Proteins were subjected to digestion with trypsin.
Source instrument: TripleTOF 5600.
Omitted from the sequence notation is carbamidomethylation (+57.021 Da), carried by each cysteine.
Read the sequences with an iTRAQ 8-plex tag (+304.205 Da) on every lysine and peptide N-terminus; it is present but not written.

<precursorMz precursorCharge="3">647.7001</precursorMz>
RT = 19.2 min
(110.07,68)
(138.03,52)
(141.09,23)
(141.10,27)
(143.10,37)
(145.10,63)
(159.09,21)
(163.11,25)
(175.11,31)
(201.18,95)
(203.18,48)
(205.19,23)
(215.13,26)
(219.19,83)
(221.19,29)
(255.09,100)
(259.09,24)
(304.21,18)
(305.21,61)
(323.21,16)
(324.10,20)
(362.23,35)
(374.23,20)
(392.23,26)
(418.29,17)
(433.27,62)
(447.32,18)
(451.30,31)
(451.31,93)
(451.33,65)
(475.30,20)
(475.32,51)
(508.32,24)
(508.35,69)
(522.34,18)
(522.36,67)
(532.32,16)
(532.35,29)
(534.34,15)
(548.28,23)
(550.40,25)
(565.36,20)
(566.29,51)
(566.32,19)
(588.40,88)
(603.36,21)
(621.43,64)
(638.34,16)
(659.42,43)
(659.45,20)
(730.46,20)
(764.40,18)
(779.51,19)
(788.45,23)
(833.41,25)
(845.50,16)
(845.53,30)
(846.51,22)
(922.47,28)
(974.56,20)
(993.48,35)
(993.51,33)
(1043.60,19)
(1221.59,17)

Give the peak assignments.
451.31: y1; 588.40: b3; 508.35: y2; 621.43: y3; 475.32: b2; 362.23: b1; 659.45: b4; 730.46: b5; 974.56: b7; 779.51: y5; 447.32: a2; 845.50: b6

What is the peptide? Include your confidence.
GILAADESTGTIGK 0.99

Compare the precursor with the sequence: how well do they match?
Referenced to the computed m/z of 647.7086, the error is -13.1 ppm.